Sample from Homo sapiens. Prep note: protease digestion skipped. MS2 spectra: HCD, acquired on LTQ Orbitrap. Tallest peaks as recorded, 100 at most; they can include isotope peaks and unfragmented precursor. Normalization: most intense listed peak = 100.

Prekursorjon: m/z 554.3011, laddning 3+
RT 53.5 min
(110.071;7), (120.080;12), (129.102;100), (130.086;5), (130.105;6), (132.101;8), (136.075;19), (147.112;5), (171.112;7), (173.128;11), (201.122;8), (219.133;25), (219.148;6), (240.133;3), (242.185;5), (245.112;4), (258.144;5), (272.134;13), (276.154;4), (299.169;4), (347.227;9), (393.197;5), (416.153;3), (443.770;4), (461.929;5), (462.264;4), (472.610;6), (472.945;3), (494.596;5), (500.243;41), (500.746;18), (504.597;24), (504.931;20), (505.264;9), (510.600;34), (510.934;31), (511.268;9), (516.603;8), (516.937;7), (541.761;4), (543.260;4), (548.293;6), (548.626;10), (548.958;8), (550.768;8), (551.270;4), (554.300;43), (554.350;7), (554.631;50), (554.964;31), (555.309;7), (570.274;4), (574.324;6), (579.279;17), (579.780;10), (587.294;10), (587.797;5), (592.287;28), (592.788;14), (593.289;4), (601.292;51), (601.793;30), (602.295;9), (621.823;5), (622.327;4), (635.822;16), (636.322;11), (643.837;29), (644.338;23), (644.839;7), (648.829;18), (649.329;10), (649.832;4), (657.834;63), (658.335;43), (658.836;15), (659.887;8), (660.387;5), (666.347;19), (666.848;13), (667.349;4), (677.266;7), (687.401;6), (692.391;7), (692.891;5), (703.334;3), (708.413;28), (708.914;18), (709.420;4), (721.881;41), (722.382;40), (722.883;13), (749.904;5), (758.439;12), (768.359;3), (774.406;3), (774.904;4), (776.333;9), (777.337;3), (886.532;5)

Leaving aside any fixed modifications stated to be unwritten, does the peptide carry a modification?
The answer is no.

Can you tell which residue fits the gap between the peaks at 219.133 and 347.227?
Spacing 128.094 -> lysine (K), residue mass 128.095.

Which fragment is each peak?
| m/z | ion |
|---|---|
| 132.101 | y(1) |
| 201.122 | y(2)-H2O |
| 219.133 | y(2) |
| 272.134 | b(2) |
| 347.227 | y(3) |
| 393.197 | b(6)++ |
| 500.243 | b(8)++ |
| 500.746 | b(8)++ isotope |
| 541.761 | b(9)-H2O++ |
| 543.260 | b(4) |
| 548.293 | p-H2O+++ |
| 548.626 | p-NH3+++ |
| 548.958 | p-NH3+++ isotope |
| 550.768 | b(9)++ |
| 551.270 | b(9)++ isotope |
| 554.300 | p+++ |
| 554.631 | p+++ isotope |
| 554.964 | p+++ 2nd isotope |
| 592.287 | b(10)-H2O++ |
| 592.788 | b(10)-H2O++ isotope |
| 593.289 | b(10)-H2O++ 2nd isotope |
| 601.292 | b(10)++ |
| 601.793 | b(10)++ isotope |
| 602.295 | b(10)++ 2nd isotope |
| 648.829 | b(11)-H2O++ |
| 649.329 | b(11)-H2O++ isotope |
| 649.832 | b(11)-H2O++ 2nd isotope |
| 657.834 | b(11)++ |
| 658.335 | b(11)++ isotope |
| 658.836 | b(11)++ 2nd isotope |
| 721.881 | b(12)++ |
| 722.382 | b(12)++ isotope |
| 722.883 | b(12)++ 2nd isotope |
| 768.359 | b(6)-NH3 |

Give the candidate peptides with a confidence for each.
{"RDRDLEVDTTLKSL": "99%"}

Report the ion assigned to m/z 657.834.
Ion b(11)++ is the peak at m/z 657.834: the first 11 residues (RDRDLEVDTTL), charge 2+.